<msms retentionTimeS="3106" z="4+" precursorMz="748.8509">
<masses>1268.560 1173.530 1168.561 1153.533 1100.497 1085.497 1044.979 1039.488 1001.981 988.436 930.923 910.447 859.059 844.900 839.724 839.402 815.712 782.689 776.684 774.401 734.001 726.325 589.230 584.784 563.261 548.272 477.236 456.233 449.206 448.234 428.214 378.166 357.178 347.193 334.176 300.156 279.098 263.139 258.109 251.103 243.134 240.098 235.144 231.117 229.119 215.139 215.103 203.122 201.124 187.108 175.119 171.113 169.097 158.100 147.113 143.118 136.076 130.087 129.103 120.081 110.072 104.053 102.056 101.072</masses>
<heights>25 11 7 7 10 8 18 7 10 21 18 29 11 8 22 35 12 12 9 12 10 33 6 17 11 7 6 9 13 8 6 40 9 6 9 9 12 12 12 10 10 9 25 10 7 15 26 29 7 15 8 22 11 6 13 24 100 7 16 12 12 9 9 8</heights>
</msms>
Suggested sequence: VDYVAVEQLDGDNKYDAGEHGLQEAEK [secure]
PTMs: none; Chemical formula: C128H194N34O49; Explained intensity: 66%; Backbone bonds with an ion: 15 of 26; Source protein: Ubiquitin carboxyl-terminal hydrolase 7 (USP7, Q93009); Residues: 365-391; Species: Homo sapiens; Order not fixed by the main ion series: V1-D2, E7-Q8, G11-D12, N13-D16, A17-E19, G21-Q23, A25-E26
Interpreted peaks: 101.07 [imm Q], 102.06 [imm E], 110.07 [imm H], 129.10 [y1-H2O], 130.09 [y1-NH3], 136.08 [imm Y], 143.12 [VA-CO internal], 147.11 [y1], 171.11 [VA internal], 187.11 [a2], 201.12 [VE-CO internal], 215.10 [b2], 229.12 [VE internal], 235.14 [YV-CO internal], 240.10 [EQ-H2O internal], 251.10 [DY-CO internal], 258.11 [EQ internal], 263.14 [YV internal], 279.10 [DY internal], 300.16 [AVE internal], 334.18 [YVA internal], 347.19 [y3], 357.18 [VEQ internal], 378.17 [b3], 428.21 [AVEQ internal], 449.21 [DYVA internal], 456.23 [y8²⁺], 477.24 [b4], 548.27 [b5], 584.78 [y11²⁺], 774.40 [y7], 782.69 [y21³⁺], 815.71 [y22³⁺], 839.72 [b23³⁺], 844.90 [y15²⁺], 930.92 [y17²⁺], 988.44 [y18²⁺], 1044.98 [y19²⁺], 1100.50 [y20-NH3²⁺], 1168.56 [y11], 1173.53 [y21²⁺]

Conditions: The specimen is from Homo sapiens. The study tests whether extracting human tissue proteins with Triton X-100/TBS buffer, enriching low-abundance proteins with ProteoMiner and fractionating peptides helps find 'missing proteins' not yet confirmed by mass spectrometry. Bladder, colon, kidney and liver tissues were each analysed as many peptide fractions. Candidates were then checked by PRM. Conditions of this sample: material: kidney tissue; method: LC-MS/MS, Q Exactive HF. Fragmentation type: HCD.